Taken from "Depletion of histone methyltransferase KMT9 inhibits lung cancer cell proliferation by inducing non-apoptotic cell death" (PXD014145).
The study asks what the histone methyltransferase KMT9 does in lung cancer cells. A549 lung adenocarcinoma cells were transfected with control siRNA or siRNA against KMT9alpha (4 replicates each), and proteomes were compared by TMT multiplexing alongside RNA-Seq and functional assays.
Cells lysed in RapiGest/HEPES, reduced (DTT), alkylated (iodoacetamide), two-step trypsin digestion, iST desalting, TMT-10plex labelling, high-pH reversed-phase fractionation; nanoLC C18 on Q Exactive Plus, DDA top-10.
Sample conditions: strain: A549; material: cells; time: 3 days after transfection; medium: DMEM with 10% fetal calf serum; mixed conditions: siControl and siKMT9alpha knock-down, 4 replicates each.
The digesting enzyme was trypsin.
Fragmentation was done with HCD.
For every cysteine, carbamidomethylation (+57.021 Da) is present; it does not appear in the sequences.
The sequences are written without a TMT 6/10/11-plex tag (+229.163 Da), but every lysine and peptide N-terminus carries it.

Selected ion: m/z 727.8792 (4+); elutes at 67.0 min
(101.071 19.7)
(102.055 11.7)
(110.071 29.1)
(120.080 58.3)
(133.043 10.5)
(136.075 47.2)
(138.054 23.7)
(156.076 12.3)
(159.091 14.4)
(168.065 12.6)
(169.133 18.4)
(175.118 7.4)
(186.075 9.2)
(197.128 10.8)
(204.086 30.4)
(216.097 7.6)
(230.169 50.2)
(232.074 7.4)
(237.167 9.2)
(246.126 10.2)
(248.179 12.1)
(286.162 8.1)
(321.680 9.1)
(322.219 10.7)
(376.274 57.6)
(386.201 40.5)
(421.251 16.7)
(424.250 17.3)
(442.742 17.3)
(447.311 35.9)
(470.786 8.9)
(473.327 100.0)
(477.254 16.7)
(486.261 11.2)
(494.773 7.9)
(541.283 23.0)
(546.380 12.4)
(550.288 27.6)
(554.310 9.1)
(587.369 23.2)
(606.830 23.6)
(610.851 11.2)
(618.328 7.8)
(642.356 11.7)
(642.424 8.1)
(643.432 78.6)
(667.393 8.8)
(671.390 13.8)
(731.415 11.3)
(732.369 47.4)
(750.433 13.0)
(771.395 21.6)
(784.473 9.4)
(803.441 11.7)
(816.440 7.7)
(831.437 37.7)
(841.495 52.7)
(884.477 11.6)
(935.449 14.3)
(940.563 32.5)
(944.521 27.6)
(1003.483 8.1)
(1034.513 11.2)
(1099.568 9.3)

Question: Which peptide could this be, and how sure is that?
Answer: GHFAELSQLLEM[Oxidation]LNDSQYNPK [0.99]

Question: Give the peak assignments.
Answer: immonium Q = 101.071 | immonium E = 102.055 | immonium H = 110.071 | immonium F = 120.080 | immonium Y = 136.075 | int(SQ) = 216.097 | tag ion = 230.169 | y(2)++ = 237.167 | b(3)++ = 286.162 | b(4)++ = 321.680 | y(1)+ = 376.274 | b(5)++ = 386.201 | b(2)+ = 424.250 | b(6)++ = 442.742 | y(2)+ = 473.327 | b(7)-H2O++ = 477.254 | b(7)++ = 486.261 | b(8)-H2O++ = 541.283 | b(8)++ = 550.288 | y(3)+ = 587.369 | b(9)++ = 606.830 | b(4)+ = 642.356 | y(4)+ = 750.433 | b(5)+ = 771.395 | b(6)+ = 884.477 | b(8)+ = 1099.568

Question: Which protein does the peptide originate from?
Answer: ATP-dependent RNA helicase DDX24 (DDX24, Q9GZR7), residues 480 to 500.

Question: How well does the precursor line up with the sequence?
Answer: m/z (calc) = 727.8783; error = +1.2 ppm.

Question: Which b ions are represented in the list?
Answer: b2, b3, b4, b5, b6, b7, b8 and b9.